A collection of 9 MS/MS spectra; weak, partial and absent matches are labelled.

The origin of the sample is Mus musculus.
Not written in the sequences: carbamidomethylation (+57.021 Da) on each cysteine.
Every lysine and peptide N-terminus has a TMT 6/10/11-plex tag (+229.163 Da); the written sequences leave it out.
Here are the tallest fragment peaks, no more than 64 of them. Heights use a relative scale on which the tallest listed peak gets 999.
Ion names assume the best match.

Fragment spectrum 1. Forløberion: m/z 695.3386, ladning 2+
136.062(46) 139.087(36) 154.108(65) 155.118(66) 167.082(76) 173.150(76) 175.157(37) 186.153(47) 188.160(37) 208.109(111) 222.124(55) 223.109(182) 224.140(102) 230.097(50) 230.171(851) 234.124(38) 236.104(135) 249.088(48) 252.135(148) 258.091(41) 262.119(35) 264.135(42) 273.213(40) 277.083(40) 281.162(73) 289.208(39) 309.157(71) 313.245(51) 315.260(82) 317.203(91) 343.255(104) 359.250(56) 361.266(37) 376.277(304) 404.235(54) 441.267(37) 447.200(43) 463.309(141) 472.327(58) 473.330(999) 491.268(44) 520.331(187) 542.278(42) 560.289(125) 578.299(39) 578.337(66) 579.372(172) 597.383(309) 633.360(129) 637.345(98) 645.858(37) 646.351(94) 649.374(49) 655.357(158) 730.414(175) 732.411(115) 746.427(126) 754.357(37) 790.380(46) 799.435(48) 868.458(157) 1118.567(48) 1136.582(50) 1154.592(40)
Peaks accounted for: {"cleaved tag": 230.17, "y1": 376.28, "y3": 520.33, "y2": 463.31, "b4-H3PO4": 560.29, "y5": 732.41, "parent-H3PO4(2+)": 646.35, "b1": 317.20, "y1-NH3": 359.25, "b2": 404.24, "b3": 491.27, "a1": 289.21}
Rank 1: SSSS[+79.9663]PDGSK, probability 98%
Explained intensity: 30% | Order not shown by the fragments: P5-D6

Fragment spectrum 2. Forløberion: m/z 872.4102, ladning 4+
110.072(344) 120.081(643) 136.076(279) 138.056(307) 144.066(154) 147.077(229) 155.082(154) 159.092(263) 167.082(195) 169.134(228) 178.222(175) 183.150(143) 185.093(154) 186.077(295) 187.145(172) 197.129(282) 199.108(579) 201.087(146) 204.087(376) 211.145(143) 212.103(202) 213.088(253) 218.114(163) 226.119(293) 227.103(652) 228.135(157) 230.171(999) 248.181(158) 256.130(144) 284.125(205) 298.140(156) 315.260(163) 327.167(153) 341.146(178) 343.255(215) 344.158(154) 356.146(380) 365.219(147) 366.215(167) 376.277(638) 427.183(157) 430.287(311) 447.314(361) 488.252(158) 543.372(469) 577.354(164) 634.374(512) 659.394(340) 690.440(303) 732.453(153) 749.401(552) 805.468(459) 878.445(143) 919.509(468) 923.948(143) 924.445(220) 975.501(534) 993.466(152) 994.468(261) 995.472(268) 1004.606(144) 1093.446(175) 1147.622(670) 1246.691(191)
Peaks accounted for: -
Rank 1: no peptide assigned

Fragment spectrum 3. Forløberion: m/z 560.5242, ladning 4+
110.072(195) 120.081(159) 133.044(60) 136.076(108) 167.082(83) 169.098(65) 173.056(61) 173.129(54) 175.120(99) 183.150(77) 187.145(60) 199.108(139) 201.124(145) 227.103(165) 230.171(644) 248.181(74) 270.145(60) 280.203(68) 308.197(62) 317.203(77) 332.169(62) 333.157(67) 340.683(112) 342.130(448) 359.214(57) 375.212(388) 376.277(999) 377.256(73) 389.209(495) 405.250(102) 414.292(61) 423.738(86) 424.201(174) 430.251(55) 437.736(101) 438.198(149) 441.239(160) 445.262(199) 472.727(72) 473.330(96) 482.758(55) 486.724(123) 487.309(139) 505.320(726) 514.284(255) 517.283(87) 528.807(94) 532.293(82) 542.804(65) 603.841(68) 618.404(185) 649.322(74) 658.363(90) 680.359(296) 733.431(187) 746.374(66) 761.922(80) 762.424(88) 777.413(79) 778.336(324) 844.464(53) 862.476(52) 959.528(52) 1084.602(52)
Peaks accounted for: {"y1": 376.28, "y2": 505.32, "cleaved tag": 230.17, "PED internal": 342.13, "b5-H3PO4": 778.34, "b3-H3PO4": 514.28, "b2": 445.26, "y4": 733.43, "y3": 618.40, "y2-H2O": 487.31, "PPPL internal": 405.25, "b1": 317.20, "PPLPED internal": 649.32, "PPL internal": 308.20, "y5-H2O": 844.46, "y6": 959.53, "y5": 862.48}
Rank 1: SQS[+79.9663]PS[+79.9663]PPPLPEDLEK, probability 99%
Explained intensity: 47% | Order not shown by the fragments: S3-L9

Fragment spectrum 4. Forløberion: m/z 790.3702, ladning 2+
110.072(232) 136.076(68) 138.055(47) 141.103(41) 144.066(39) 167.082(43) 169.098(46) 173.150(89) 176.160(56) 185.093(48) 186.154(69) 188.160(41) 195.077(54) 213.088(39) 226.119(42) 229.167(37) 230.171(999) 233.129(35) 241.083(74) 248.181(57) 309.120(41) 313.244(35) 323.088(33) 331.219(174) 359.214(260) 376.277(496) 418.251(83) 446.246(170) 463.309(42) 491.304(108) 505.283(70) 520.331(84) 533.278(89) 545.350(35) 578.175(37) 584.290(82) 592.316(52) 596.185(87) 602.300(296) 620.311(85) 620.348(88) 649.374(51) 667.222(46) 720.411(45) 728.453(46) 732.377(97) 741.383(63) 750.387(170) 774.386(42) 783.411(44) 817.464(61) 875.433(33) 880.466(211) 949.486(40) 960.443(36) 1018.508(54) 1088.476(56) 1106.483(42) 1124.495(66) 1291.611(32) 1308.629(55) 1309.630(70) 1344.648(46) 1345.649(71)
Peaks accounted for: {"cleaved tag": 230.17, "y1": 376.28, "b4-H3PO4": 602.30, "b1": 359.21, "y5": 880.47, "a1": 331.22, "b2": 446.25, "y2": 491.30, "b3": 533.28, "y3": 620.35, "a2": 418.25, "a3": 505.28, "immonium Y": 136.08, "parent-H3PO4(2+)": 741.38, "y4": 783.41, "b8-H3PO4": 1106.48, "y6-H3PO4": 949.49}
Rank 1: Q[+0.9840]SSS[+79.9663]PYEDK, probability 98%
Explained intensity: 54% | Order not shown by the fragments: none

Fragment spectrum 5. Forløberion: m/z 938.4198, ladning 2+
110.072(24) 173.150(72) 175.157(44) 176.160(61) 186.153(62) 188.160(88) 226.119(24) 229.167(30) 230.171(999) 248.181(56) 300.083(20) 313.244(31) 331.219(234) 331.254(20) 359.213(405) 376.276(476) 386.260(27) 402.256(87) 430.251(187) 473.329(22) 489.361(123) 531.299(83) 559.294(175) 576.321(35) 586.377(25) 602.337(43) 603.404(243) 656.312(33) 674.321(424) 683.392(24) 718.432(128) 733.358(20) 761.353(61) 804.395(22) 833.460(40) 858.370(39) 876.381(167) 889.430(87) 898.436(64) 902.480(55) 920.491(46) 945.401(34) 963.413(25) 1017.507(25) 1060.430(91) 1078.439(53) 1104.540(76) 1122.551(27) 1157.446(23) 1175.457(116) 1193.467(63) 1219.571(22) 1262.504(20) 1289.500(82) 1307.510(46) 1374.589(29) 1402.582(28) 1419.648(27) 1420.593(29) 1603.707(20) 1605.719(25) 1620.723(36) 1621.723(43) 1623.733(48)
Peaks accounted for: {"cleaved tag": 230.17, "y1": 376.28, "b4": 674.32, "b1": 359.21, "y3": 603.40, "a1": 331.22, "b2": 430.25, "b3": 559.29, "b6": 876.38, "y4": 718.43, "y2": 489.36, "b9-H3PO4": 1175.46, "b8-H3PO4": 1060.43, "parent-H3PO4(2+)": 889.43, "a2": 402.26, "a3": 531.30, "b10-H3PO4": 1289.50, "y8-H3PO4": 1104.54, "b5": 761.35, "y6-H3PO4": 902.48, "y5": 833.46, "b6-H2O": 858.37, "b7-H3PO4": 945.40, "b4-H2O": 656.31, "b11-H3PO4": 1402.58, "y11-H3PO4": 1419.65, "y3-NH3": 586.38, "y7-H3PO4": 1017.51, "y9-H3PO4": 1219.57, "a5": 733.36}
Rank 1: EAEDSDS[+79.9663]DDNIK, probability 98%
Explained intensity: 78% | Order not shown by the fragments: none

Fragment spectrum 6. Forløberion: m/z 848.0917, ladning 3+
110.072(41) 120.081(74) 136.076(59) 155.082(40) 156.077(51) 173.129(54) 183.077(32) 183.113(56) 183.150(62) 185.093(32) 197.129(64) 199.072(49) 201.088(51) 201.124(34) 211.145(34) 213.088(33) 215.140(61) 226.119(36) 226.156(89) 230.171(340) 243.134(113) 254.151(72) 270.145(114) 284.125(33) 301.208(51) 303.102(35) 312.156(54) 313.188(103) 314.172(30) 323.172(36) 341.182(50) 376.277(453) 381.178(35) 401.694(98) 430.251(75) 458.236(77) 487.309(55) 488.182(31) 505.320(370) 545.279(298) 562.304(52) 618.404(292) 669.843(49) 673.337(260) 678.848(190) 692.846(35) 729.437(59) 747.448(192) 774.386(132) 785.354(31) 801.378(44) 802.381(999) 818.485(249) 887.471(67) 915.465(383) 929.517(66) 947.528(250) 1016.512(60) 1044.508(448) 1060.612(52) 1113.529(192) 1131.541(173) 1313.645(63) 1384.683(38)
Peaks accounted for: {"b5": 802.38, "y1": 376.28, "b7": 1044.51, "b6": 915.47, "y2": 505.32, "cleaved tag": 230.17, "b3": 545.28, "y3": 618.40, "b4": 673.34, "y6": 947.53, "y5": 818.49, "b8-H2O": 1113.53, "y4": 747.45, "b8": 1131.54, "a5": 774.39, "EL internal": 243.13, "b2": 430.25, "a6": 887.47, "y6-H2O": 929.52, "b10-H3PO4": 1313.65, "EL-CO internal": 215.14, "a7": 1016.51, "y4-H2O": 729.44, "SL-H2O internal": 183.11, "y2-H2O": 487.31, "SL-CO internal": 173.13, "y7": 1060.61, "EA internal": 201.09, "b1": 301.21, "b11-H3PO4": 1384.68, "SL internal": 201.12, "EA-H2O internal": 183.08, "b5-NH3": 785.35, "AIE internal": 314.17}
Rank 1: AEDQELESLS[+79.9663]AIEAELEK, probability 95%
Explained intensity: 77% | Order not shown by the fragments: L9-A11

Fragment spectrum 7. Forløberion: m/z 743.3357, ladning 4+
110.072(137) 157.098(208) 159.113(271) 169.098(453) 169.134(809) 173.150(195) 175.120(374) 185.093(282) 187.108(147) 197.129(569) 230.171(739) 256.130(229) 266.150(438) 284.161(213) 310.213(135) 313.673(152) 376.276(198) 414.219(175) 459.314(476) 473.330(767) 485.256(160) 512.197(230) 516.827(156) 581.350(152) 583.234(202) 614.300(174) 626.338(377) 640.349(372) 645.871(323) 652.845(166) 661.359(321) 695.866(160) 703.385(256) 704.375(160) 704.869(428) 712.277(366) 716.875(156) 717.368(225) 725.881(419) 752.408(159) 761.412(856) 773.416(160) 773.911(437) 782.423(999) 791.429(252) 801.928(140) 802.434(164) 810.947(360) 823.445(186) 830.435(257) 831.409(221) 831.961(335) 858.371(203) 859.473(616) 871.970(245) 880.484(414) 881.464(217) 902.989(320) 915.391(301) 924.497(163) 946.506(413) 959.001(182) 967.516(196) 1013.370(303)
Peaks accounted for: {"y2": 473.33, "cleaved tag": 230.17, "y4(2+)": 459.31, "b4": 712.28, "y7(2+)": 645.87, "b7": 1013.37, "b7-H3PO4": 915.39, "y11-H3PO4(2+)": 830.44, "y8(2+)": 703.39, "b2": 512.20, "b6-H3PO4": 858.37, "b3": 583.23, "y1": 376.28, "y14-H3PO4(2+)": 959.00, "b2-H3PO4": 414.22, "b4-H3PO4": 614.30, "y10-H3PO4(2+) iso1": 802.43, "b3-H3PO4": 485.26, "y5(2+)": 516.83, "y6(2+)": 581.35, "y10-H3PO4(2+)": 801.93}
Rank 1: S[+79.9663]DAEEDGVTGS[+79.9663]QDEEDSKPK, probability 90% / S[+79.9663]DAEEDGVT[+79.9663]GSQDEEDSKPK, probability 10%
Explained intensity: 30% | Order not shown by the fragments: S1-D2, E5-G7, V8-Q12, S17-K18

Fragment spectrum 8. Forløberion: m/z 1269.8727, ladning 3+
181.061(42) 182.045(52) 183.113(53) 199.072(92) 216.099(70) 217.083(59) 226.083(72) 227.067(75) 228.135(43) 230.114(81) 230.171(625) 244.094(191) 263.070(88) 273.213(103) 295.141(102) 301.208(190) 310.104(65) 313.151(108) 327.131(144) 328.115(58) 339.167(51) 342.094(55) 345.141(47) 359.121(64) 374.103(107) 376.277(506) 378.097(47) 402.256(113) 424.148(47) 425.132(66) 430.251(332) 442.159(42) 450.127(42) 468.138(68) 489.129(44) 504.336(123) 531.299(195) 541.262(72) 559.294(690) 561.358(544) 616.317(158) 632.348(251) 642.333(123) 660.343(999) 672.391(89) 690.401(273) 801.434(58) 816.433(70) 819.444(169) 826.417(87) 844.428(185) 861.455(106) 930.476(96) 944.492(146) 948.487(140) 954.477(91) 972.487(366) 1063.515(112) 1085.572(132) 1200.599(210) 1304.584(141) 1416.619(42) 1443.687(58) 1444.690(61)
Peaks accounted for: {"b4": 660.34, "b3": 559.29, "cleaved tag": 230.17, "y3": 561.36, "y1": 376.28, "b7": 972.49, "b2": 430.25, "y4": 690.40, "a4": 632.35, "b9": 1200.60, "a3": 531.30, "DQ internal": 244.09, "b1": 301.21, "b6": 844.43, "y5": 819.44, "a7": 944.49, "QDT-H2O internal": 327.13, "y10-H3PO4": 1304.58, "y6": 948.49, "b8": 1085.57, "b4-H2O": 642.33, "y2": 504.34, "a2": 402.26, "y7": 1063.52, "PSQ internal": 313.15, "a1": 273.21, "PSQ-H2O internal": 295.14, "y6-H2O": 930.48, "DT-H2O internal": 199.07, "b7-H2O": 954.48, "y4-H2O": 672.39, "DM[+15.9949] internal": 263.07, "b6-H2O": 826.42, "TQ internal": 230.11, "PSQLD internal": 541.26, "a6": 816.43, "SQ internal": 216.10, "DQD internal": 359.12, "b11 iso1": 1444.69, "DT internal": 217.08, "b11": 1443.69, "y5-H2O": 801.43, "QDT internal": 345.14, "DM[+15.9949]D internal": 378.10, "QV internal": 228.14}
Rank 1: AEETPSQLDQDTQVQDM[+15.9949]DEGS[+79.9663]DDEEEGQK, probability 90% / AEETPSQLDQDT[+79.9663]QVQDM[+15.9949]DEGSDDEEEGQK, probability 5%
Explained intensity: 87% | Order not shown by the fragments: P5-S6, Q10-D11, T12-D22

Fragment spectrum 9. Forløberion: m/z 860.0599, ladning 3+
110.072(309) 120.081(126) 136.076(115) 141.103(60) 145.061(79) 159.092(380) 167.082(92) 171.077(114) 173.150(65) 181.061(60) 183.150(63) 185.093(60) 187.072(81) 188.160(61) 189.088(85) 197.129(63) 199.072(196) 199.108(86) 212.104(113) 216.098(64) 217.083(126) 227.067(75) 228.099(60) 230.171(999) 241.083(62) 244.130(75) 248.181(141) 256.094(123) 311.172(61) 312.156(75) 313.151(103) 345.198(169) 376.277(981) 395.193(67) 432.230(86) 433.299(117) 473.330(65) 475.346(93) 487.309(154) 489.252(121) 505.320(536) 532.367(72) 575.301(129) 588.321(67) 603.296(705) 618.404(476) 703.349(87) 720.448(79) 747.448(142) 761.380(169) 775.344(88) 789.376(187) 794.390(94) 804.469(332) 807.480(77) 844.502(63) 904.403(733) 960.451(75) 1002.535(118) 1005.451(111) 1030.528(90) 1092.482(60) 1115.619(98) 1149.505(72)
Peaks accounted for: {"cleaved tag": 230.17, "y1": 376.28, "b6": 904.40, "b4": 603.30, "y2": 505.32, "y3": 618.40, "immonium W": 159.09, "y5": 804.47, "DT-H2O internal": 199.07, "b5": 789.38, "a5": 761.38, "b1": 345.20, "y2-H2O": 487.31, "y4": 747.45, "a4": 575.30, "DT internal": 217.08, "b3": 489.25, "y7-H3PO4": 1002.54, "TS-H2O internal": 171.08, "b7": 1005.45, "y8-H3PO4": 1115.62, "b2": 432.23, "TS internal": 189.09, "EG internal": 187.07, "SG internal": 145.06, "b9": 1149.51, "b8": 1092.48}
Rank 1: DSGNWDTSGSELS[+79.9663]EGELEK, probability 95%
Explained intensity: 70% | Order not shown by the fragments: S10-E14